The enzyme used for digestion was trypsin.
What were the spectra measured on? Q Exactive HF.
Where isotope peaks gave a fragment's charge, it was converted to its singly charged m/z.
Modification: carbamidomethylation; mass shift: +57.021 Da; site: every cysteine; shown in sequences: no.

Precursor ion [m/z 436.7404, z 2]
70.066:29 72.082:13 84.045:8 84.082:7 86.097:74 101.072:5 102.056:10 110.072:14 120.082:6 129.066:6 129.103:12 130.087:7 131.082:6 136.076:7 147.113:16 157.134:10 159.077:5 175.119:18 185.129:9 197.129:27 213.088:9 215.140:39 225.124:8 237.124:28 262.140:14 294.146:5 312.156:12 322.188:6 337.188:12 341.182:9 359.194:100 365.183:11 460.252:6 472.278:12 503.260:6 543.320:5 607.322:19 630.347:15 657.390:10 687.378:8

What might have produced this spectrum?
#1 ELSAIPDK: 99%

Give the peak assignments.
Imm-P 70.066
Imm-E-18 84.045
Imm-K-17 84.082
Imm-L/I 86.097
a1 102.056
y1-18 129.103
y1-17 130.087
SA-28 internal 131.082
y1 147.113
AI-28 internal 157.134
SA internal 159.077
AI internal 185.129
PD internal 213.088
a2 215.140
b2-18 225.124
y2 262.140
b3-18 312.156
y3-18 341.182
y3 359.194
y4 472.278
y5 543.320
y6 630.347

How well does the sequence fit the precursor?
Compared with the calculated m/z (436.7398), the error amounts to +1.3 ppm.

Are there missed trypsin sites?
Missed sites: 0.

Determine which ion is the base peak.
m/z 359.194 represents y3, namely the last 3 residues (PDK), charge 1+.

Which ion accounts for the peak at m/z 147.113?
Peak at m/z 147.113, assigned y1: the last residue (K), charge 1+.